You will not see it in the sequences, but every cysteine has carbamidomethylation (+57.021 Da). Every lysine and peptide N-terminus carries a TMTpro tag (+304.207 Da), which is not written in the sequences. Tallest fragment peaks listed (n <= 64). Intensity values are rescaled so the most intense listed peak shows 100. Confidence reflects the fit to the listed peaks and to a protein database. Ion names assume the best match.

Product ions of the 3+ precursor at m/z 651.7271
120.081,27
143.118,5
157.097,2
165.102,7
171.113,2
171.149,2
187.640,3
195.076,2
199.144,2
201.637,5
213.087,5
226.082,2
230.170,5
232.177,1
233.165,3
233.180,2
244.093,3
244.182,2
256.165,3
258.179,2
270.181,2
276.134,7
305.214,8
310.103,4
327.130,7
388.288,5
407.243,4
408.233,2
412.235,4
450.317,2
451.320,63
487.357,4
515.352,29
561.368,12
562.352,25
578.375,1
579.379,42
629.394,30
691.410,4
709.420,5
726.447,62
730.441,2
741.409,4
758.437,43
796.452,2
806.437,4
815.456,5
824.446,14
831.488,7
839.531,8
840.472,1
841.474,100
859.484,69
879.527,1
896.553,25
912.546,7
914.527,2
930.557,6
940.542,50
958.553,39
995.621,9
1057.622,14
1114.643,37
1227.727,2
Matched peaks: 451.320 (y1 +K), 579.379 (y2 +Q), 726.447 (y3 +F), 839.531 (y4 +I), 896.553 (y5 +G), 995.621 (y6 +V), 515.352 (b2 +PL), 629.394 (b3 +N), 758.437 (b4 +E), 859.484 (b5 +T), 958.553 (b6 +V), 1057.622 (b7 +V), 1114.643 (b8 +G), 1227.727 (b9 +I), 561.368 (y2-H2O), 562.352 (y2-NH3), 709.420 (y3-NH3), 879.527 (y5-NH3), 741.409 (b4-NH3), 841.474 (b5-H2O), 940.542 (b6-H2O), 487.357 (a2), 730.441 (a4), 831.488 (a5), 930.557 (a6), 143.118 (internal-GI-CO), 157.097 (internal-VG), 171.113 (internal-GI), 171.149 (internal-VV-CO), 199.144 (internal-VV), 226.082 (internal-NE-H2O), 244.093 (internal-NE), 256.165 (internal-VVG), 270.181 (internal-VGI), 276.134 (internal-FQ), 120.081 (immonium F), 305.214 (intact tag)
Top candidate: PLNETVVGIFQK, 55% / PLNETVVGLFQK, 40%
I/L variants: identical fragment masses.

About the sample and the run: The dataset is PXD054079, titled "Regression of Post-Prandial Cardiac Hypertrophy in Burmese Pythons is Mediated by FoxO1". Sampled organism(s): Python bivittatus. Sample details: material: heart ventricle tissue; mixed: pooled feeding timepoints (TMT multiplex). The digesting enzyme was trypsin. Note that the instrument was Q Exactive HF-X. Fragments with a clear isotope pattern were recalculated as singly charged ions.